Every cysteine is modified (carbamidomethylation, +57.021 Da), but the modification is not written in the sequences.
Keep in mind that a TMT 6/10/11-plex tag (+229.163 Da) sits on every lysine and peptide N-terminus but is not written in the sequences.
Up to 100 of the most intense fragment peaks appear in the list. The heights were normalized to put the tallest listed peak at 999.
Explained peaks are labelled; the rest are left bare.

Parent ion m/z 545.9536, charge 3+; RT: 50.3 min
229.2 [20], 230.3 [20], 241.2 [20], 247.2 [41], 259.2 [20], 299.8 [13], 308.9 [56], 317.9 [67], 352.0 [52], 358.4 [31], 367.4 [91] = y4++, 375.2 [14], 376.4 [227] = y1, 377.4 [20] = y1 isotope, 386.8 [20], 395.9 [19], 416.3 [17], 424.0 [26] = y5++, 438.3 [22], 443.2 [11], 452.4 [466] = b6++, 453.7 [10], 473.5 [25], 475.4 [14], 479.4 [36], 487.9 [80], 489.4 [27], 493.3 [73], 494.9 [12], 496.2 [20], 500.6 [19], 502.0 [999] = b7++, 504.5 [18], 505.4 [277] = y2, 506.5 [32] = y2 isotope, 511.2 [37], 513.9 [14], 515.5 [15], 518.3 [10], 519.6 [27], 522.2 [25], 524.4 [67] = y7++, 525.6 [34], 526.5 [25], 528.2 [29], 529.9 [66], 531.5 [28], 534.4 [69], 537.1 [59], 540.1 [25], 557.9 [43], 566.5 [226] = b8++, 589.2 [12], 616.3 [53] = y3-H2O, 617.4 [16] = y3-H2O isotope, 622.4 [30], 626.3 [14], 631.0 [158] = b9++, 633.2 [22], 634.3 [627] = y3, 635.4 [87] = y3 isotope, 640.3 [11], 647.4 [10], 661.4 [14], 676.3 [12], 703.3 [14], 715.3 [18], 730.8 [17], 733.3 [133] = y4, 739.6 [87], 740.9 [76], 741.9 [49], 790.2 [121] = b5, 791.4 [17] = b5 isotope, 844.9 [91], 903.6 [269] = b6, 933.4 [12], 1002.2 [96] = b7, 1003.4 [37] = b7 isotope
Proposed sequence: DDESNLVEEK
Probability: 0.99
Chemical formula: C63[13C]8H116N14[15N]2O27
Calculated mass: 1634.8405 Da
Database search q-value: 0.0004
Protein match: Kinesin light chain 1 (KLC1, Q07866)
Location: 59-68

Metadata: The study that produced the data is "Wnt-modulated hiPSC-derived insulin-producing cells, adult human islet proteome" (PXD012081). Sample from Homo sapiens. Experimental condition: run type: fraction series; material: hiPSC-derived pancreatic endocrine cells and adult pancreatic islets (mixed in TMT pool); extract: basic pH reversed-phase peptide fraction. Protein cleavage by trypsin. Instrument and fragmentation method: Orbitrap Fusion, CID. Fragments were measured at unit resolution, so match them within 0.5 m/z.